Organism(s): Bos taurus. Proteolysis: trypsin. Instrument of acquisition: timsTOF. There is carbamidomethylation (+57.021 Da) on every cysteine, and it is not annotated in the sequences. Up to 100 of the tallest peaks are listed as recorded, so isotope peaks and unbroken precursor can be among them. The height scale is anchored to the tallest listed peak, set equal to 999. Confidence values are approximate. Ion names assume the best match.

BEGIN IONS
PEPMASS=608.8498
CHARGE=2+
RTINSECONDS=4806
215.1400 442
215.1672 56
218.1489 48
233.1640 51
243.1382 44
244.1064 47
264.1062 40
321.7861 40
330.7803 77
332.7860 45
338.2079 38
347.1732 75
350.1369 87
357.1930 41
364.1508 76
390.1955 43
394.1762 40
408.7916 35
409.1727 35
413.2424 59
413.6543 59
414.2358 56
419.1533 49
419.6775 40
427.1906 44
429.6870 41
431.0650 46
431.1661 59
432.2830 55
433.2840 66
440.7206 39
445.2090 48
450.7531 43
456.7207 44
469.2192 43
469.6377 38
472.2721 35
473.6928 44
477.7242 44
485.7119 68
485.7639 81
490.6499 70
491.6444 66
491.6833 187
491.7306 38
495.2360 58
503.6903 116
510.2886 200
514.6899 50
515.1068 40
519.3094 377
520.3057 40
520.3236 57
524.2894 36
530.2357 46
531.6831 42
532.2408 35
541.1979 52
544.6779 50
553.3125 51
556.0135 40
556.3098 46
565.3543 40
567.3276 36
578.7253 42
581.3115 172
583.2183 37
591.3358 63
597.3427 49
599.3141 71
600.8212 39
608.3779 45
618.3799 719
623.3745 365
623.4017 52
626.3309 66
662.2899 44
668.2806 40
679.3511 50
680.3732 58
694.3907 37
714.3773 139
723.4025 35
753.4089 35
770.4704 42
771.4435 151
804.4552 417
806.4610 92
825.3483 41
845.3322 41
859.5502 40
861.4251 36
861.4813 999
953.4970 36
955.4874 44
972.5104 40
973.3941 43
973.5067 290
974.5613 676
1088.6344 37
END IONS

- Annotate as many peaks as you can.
  y_2 +AK at 218.1489 | y_4 +TL at 432.2830 | y_5 +S at 519.3094 | y_6 +V at 618.3799 | y_7 +W at 804.4552 | y_8 +G at 861.4813 | y_9 +L at 974.5613 | b_2 +EL at 243.1382 | b_4 +LG at 413.2424 | b_5 +W at 599.3141 | b_3-H2O at 338.2079 | b_5-H2O at 581.3115 | b_6-H2O at 680.3732 | a_2 at 215.1400 | GW internal at 244.1064 | LGW internal at 357.1930

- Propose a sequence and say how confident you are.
  ELLGWVSTLAK (0.99)

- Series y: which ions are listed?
  y2, y4, y5, y6, y7, y8 and y9.

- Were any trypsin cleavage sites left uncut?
  No site was missed.

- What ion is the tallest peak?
  At m/z 861.4813 the ion is y_8, which denotes the last 8 residues (GWVSTLAK), charge 1+.

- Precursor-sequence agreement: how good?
  From the calculated m/z, 608.8504, an error of -1.0 ppm follows.